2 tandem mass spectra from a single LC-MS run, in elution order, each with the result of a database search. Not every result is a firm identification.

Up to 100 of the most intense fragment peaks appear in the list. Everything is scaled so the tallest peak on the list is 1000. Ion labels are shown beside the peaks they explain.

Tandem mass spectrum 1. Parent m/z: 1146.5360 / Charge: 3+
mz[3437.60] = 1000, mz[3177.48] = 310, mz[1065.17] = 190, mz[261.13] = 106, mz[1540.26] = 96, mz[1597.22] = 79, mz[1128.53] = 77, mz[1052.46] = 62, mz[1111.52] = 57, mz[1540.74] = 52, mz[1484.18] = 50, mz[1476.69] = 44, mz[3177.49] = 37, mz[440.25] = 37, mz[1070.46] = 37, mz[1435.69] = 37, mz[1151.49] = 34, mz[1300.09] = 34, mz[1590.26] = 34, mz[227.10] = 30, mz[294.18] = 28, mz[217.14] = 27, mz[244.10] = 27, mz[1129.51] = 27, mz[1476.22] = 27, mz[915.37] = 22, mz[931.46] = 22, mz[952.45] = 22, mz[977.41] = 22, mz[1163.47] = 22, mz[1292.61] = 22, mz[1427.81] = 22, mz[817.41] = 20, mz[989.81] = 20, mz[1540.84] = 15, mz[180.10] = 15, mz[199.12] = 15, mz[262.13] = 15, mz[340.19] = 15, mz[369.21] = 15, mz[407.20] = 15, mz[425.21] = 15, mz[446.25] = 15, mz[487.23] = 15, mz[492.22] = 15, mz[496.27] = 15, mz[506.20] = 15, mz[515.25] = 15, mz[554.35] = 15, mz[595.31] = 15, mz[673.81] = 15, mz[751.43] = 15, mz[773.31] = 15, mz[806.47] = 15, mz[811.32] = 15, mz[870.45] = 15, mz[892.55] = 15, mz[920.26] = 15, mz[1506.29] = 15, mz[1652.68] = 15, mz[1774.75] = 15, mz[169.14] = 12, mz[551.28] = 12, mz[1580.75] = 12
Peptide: no reliable match

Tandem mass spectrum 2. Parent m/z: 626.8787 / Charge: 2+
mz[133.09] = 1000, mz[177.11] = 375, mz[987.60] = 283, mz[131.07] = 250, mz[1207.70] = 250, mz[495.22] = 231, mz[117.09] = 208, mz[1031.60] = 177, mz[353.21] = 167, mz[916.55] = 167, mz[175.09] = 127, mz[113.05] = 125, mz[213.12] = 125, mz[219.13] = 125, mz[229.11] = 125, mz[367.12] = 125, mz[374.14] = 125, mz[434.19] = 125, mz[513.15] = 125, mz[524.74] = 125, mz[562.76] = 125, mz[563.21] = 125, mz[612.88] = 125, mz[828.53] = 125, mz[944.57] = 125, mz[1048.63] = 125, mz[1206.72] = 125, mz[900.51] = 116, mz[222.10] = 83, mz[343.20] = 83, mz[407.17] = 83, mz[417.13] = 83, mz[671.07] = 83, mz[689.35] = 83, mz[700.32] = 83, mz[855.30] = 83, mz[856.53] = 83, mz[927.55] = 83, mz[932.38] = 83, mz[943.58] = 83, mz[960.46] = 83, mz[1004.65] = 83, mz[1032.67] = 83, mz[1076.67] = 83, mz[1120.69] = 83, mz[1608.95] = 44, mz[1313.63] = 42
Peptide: unassigned

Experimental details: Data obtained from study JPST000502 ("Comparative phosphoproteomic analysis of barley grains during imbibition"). The sample: organism: Hordeum vulgare; strain: Golden Promise; material: embryo; extract: phosphopeptide enrichment (HAMMOC, titania). Protease: trypsin. The instrument used was TripleTOF 5600.